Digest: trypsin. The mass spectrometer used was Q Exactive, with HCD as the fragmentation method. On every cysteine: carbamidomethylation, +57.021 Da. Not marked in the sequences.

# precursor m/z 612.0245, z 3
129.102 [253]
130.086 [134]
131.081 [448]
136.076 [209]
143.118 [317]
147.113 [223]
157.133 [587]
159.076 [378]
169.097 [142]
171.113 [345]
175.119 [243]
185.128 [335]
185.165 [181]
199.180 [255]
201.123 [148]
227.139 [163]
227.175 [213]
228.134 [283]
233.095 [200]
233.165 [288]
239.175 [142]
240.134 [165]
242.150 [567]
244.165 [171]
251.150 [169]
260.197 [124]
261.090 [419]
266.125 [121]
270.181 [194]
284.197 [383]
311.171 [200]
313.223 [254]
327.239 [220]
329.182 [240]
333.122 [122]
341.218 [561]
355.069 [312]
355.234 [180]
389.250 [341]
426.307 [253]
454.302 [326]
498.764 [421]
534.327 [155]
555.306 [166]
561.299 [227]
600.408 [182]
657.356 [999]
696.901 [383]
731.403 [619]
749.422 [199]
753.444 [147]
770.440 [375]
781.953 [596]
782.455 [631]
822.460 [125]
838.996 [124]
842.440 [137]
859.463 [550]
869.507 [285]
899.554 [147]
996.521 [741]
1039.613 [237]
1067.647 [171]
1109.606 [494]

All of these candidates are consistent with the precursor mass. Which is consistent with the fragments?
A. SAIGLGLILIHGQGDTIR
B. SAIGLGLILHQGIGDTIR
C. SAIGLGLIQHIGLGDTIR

SAIGLGLILHQGIGDTIR, listed as B.

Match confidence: almost certain
Peak assignments: 175.119 [y1], 389.250 [y3], 561.299 [y5], 731.403 [y7], 859.463 [y8], 996.521 [y9], 498.764 [y9^2+], 1109.606 [y10], 555.306 [y10^2+], 696.901 [y13^2+], 753.444 [y14^2+], 781.953 [y15^2+], 159.076 [b2], 329.182 [b4], 657.356 [y6-NH3], 842.440 [y8-NH3], 311.171 [b4-H2O], 131.081 [a2], 244.165 [a3], 228.134 [internal GLG], 242.150 [internal AIG], 284.197 [internal IGL], 341.218 [internal IGLG], 355.234 [internal AIGL], 782.455 [y15^2+ isotope]